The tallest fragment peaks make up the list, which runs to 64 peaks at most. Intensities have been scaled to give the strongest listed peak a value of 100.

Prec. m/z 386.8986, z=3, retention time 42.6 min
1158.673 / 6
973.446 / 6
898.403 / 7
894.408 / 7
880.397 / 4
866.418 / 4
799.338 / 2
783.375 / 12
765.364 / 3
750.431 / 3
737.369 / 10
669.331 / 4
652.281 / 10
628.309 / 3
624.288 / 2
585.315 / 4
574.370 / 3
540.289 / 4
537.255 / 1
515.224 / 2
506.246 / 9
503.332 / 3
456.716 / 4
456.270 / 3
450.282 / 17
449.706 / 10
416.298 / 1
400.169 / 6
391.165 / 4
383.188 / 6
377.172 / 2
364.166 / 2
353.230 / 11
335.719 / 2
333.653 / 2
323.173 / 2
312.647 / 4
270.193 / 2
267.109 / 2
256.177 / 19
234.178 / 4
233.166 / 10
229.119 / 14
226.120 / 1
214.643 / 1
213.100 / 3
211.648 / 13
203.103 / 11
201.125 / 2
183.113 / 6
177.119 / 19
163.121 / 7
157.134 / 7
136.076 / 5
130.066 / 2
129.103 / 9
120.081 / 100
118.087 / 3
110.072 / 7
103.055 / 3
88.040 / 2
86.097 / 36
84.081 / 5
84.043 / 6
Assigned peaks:
y3 416.298
y4 503.332
y5 574.370
b2 270.193
b3 456.270
b4 585.315
precursor 1158.673
E-18 immonium 84.043
K-17 immonium 84.081
L/I immonium 86.097
Assignment: RLWEASKRL
Probability correct: 90%
Modified residues: none; Precursor error: +6.1 ppm; Matched intensity: 14%; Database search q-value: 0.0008; Protein: Dehydrogenase/reductase SDR family member 13 (DHRS13, Q6UX07); Residues: 302-310; Order not shown by the fragments: R1-L2, K7-L9
Probable co-eluting peptide: FLDNERHEV [z=3] - y1 118.087, y4 540.289, y5 669.331, y6 783.375, y7 898.403

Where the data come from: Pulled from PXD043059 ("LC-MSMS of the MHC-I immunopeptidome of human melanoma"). This sample is of Homo sapiens origin. Which protease was used? None; the peptides were measured undigested. Data acquired on orbitrap.